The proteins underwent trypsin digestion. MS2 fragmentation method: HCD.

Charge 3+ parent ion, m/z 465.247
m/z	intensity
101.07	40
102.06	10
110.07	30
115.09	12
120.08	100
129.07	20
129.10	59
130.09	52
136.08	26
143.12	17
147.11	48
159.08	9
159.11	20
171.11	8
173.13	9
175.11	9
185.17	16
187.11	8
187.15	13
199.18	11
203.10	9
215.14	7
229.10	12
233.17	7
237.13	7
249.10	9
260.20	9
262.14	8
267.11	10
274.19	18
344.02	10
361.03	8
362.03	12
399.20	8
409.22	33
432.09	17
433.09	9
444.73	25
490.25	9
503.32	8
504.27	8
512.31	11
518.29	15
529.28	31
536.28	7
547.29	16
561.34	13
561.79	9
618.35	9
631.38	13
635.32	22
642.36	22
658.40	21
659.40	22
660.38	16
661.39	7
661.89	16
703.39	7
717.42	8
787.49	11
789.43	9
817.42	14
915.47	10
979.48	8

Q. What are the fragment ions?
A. y1 +K = 147.11, y2 +D = 262.14, y4 +LK = 503.32, y5 +D = 618.35, y6 +V = 717.42, y8 +DM[Oxidation] = 979.48, y8++ = 490.25, b2 +TT = 203.10, y1-H2O = 129.10, y1-NH3 = 130.09, y3-NH3++ = 187.11, a2 = 175.11

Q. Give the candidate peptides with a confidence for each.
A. TTLVDM[Oxidation]VDLKDK (near certain, 99%)

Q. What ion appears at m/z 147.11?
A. m/z 147.11 represents y1, namely the last residue (K), charge 1+.

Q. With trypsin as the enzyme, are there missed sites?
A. 1; cleavage was missed after K10.